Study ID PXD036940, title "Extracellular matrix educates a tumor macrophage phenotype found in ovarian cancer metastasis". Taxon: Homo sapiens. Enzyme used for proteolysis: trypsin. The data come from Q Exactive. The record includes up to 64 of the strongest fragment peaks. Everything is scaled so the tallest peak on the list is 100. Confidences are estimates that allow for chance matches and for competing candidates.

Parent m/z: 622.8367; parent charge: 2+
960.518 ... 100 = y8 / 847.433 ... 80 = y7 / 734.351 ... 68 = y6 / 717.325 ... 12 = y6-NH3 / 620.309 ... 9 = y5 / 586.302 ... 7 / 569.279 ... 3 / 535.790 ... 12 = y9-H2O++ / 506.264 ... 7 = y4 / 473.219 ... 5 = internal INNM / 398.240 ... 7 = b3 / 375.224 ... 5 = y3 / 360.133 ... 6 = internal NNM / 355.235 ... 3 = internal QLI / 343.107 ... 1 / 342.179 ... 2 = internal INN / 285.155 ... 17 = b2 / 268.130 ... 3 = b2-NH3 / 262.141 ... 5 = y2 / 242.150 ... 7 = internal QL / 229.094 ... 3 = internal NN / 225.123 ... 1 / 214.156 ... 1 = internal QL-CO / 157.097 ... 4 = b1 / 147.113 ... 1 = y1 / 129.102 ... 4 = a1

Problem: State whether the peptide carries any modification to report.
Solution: Yes, it bears carbamylation on the N-terminus.

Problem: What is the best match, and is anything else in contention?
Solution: (+43.01)-IQLINNMLDK, 85%

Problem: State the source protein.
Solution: Phosphoglycerate kinase 1 (PGK1, P00558), residues 221 to 230.

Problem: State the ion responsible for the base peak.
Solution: The signal at m/z 960.518 corresponds to y8, namely the last 8 residues (LINNMLDK), charge 1+.